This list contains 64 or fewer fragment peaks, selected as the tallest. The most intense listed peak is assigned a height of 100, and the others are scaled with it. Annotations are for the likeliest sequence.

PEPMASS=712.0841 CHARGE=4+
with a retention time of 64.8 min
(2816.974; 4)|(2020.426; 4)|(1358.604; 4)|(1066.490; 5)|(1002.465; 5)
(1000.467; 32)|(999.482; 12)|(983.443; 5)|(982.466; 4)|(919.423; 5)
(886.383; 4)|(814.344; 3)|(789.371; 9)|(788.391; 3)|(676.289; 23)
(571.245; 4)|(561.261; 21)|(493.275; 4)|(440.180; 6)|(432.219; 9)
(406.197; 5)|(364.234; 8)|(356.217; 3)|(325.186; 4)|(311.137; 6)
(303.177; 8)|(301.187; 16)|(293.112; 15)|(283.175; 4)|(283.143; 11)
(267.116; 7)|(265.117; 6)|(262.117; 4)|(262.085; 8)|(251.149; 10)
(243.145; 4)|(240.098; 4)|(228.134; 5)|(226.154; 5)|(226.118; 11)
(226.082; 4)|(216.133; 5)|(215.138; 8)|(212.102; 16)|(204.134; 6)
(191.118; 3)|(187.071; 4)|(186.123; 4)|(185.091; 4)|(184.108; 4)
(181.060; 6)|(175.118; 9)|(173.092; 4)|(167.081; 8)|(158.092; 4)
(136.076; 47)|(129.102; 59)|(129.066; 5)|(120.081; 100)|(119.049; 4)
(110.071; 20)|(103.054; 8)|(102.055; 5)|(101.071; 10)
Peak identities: 175.118 [y1], 303.177 [y2], 432.219 [y3], 561.261 [y4], 676.289 [y5], 789.371 [y6], 1000.467 [y8], 262.117 [b2], 919.423 [b8], 1066.490 [b9], 1358.604 [b11], 158.092 [y1-NH3], 886.383 [y7-NH3], 982.466 [y8-H2O], 983.443 [y8-NH3], 184.108 [internal PN-CO], 212.102 [internal PN], 228.134 [internal LN], 243.145 [internal NK], 262.085 [internal NM(+15.99)], 265.117 [internal YE-CO], 283.143 [internal FY-CO], 293.112 [internal YE], 311.137 [internal FY], 325.186 [internal PNL], 356.217 [internal EIL], 406.197 [internal YEI], 440.180 [internal FYE], 101.071 [imm Q], 102.055 [imm E], 120.081 [imm F], 136.076 [imm Y]
First choice: FNKDQQSAFYEILNM(+15.99)PNLN(+0.98)EEQR
Certainty: very strong
Elemental formula: C123H185N33O43S
Mass error: +1.7 ppm
Matched intensity: 61%
Backbone bonds with an ion: 11 of 22
Source protein: Immunoglobulin G-binding protein A (spa, P38507)
Residues: 100-122
Measured neutral mass: 2844.307 Da
Stretches of unproven order: F1-N2, K3-A8, Y10-E11, I12-M15, P16-N17

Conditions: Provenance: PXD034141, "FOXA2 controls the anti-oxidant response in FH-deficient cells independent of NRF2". Species: Mus musculus. The sample: strain: Fh1-/- clone 1 cell line; material: cells; genotype: Fh1 knockout; treatment: normal IgG pull-down; time: 48 hours culture; extract: RIME immunoprecipitation, on-bead tryptic digest. Proteins were digested with trypsin. Spectra from Q Exactive HF, fragmentation method HCD.